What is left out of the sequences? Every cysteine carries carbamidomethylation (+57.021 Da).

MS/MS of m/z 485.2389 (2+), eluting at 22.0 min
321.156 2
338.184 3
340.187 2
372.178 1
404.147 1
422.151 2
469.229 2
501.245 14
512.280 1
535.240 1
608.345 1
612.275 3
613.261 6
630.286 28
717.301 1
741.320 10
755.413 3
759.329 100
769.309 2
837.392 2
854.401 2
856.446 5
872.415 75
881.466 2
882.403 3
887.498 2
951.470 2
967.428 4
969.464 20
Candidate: PLEEYYR
Match confidence: 99%
Runners-up: none close
PTMs: none | Elemental formula: C45H64N10O14 | Theoretical neutral mass: 968.4603 Da | Error: +3.0 ppm | Cleavage: one end was not made by the enzyme
Assigned peaks:
  321.156 y2-NH3
  338.184 y2
  340.187 b3
  372.178 internal LEE
  469.229 b4
  501.245 y3
  535.240 internal LEEY
  612.275 y4-H2O
  613.261 y4-NH3
  630.286 y4
  741.320 y5-H2O
  759.329 y5
  854.401 y6-H2O
  872.415 y6
  969.464 p

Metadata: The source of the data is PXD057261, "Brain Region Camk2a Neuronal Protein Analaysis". The sample derives from Mus musculus. Sample details: extract: BONCAT-labelled protein enrichment (DBCO beads). Proteins were digested with trypsin. Which instrument? timsTOF Pro.